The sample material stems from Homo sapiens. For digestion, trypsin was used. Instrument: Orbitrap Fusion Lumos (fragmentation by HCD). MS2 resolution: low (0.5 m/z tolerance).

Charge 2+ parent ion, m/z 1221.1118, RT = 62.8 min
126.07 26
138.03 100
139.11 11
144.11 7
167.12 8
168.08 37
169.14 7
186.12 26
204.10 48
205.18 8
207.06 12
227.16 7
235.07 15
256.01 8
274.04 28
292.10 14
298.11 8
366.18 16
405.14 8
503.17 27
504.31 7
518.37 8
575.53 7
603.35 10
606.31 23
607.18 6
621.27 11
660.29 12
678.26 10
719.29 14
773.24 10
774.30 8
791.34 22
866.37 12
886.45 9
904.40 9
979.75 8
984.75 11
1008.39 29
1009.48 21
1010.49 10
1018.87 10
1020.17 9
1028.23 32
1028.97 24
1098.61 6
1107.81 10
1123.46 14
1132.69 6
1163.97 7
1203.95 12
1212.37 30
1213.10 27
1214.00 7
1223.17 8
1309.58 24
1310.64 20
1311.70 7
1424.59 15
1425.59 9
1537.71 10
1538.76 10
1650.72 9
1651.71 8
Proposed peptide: EVGTPHGIILDSVDAAFICPGSSR, probability 0.99
Molecular formula: C106H169N29O35S
Precursor error: +1.4 ppm
Bond coverage: 14 of 23
Order not shown by the fragments: E1-T4, S12-V13, P20-R24
Identified fragments: [(503.17, "y5"), (606.31, "y6"), (719.29, "y7"), (866.37, "y8"), (1008.39, "y10"), (1123.46, "y11"), (1309.58, "y13"), (1424.59, "y14"), (1537.71, "y15"), (1650.72, "y16"), (979.75, "y19++"), (1028.23, "y20++"), (621.27, "b6"), (678.26, "b7"), (791.34, "b8"), (904.40, "b9"), (1132.69, "b11"), (660.29, "b7-H2O"), (773.24, "b8-H2O"), (886.45, "b9-H2O"), (1212.37, "parent-H2O++"), (504.31, "y5 isotope"), (607.18, "y6 isotope"), (1009.48, "y10 isotope"), (1310.64, "y13 isotope"), (1425.59, "y14 isotope"), (1538.76, "y15 isotope"), (1651.71, "y16 isotope")]